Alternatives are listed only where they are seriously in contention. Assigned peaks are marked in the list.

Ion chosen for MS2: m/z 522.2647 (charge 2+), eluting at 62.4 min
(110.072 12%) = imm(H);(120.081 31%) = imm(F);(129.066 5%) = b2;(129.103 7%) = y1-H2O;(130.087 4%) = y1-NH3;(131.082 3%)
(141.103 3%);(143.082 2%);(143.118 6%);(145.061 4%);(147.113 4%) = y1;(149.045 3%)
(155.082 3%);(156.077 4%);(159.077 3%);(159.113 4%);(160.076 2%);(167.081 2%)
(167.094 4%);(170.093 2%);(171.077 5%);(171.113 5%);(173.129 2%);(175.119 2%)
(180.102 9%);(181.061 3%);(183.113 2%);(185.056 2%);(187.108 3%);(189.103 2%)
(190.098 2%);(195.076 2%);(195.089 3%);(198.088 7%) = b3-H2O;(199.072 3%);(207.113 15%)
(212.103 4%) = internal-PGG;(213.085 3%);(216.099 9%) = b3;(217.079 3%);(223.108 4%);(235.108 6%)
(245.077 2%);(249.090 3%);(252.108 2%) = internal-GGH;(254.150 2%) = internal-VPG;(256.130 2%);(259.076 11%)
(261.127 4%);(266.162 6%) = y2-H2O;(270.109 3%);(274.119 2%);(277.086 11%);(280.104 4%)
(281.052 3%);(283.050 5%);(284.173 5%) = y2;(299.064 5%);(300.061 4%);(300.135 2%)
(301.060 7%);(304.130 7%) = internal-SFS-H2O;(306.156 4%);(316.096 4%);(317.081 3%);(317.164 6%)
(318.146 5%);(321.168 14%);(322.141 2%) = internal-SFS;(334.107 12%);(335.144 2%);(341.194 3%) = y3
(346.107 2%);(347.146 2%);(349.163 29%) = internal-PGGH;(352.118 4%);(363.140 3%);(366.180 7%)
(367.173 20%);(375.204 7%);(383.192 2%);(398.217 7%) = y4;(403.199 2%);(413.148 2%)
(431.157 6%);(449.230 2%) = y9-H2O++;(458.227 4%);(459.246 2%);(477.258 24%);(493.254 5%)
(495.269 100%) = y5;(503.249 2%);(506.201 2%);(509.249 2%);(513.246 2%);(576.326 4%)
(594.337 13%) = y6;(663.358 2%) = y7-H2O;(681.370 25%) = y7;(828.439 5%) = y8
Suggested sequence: AGSFSVPGGHK - very likely
Molecular formula: C46H70N14O14
Calculated monoisotopic mass: 1042.5196 Da
Error: -4.5 ppm
Cleavages seen: 9 of 10

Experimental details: Source organism: Homo sapiens. Fragmentation by HCD.